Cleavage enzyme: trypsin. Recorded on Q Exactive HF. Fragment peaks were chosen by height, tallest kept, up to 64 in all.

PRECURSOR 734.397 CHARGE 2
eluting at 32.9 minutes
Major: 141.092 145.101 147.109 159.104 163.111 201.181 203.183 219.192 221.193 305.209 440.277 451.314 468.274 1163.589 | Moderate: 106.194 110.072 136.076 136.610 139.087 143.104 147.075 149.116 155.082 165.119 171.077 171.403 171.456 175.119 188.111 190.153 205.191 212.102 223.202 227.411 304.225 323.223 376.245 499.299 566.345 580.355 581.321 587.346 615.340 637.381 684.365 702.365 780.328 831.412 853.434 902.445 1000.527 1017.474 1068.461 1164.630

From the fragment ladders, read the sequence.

The precursor appears at m/z 734.397 with charge 2+; its neutral mass is 1466.779 Da.

Start at 19.018 (water plus a proton) and follow the y series from the C-terminus:
y1 451.314: +432.296 = K(+304.21)
y2 566.345: +115.031 = D
y3 637.381: +71.036 = A
y(n) 1000.527: +363.146 = an unassigned stretch
Remaining mass between the last y ion and MH+: 467.26 = Y with the terminal +304.21

We read the b series from the N-terminus, starting from a proton (1.007):
b1 468.274: +467.267 = Y with the terminal +304.21
b2 615.340: +147.066 = F
b3 702.365: +87.025 = S
b4 831.412: +129.047 = E
b5 902.445: +71.033 = A
b6 1017.474: +115.029 = D
From the last b ion to the whole peptide (MH+, less water): 432.30 = K(+304.21)

Answer: the peptide is [iTRAQ8plex]-YFSEADK[iTRAQ8plex], with calculated mass 1466.787 Da.

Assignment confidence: high
Identified fragments:
b1	468.274
y1	451.314
tag ion	305.209
a1	440.277
b4	831.412
a2	587.346
b2	615.340
b6	1017.474
y3	637.381
b3-H2O	684.365
y2	566.345
b3	702.365
b5	902.445
y6	1000.527
y5	853.434
Y immonium	136.076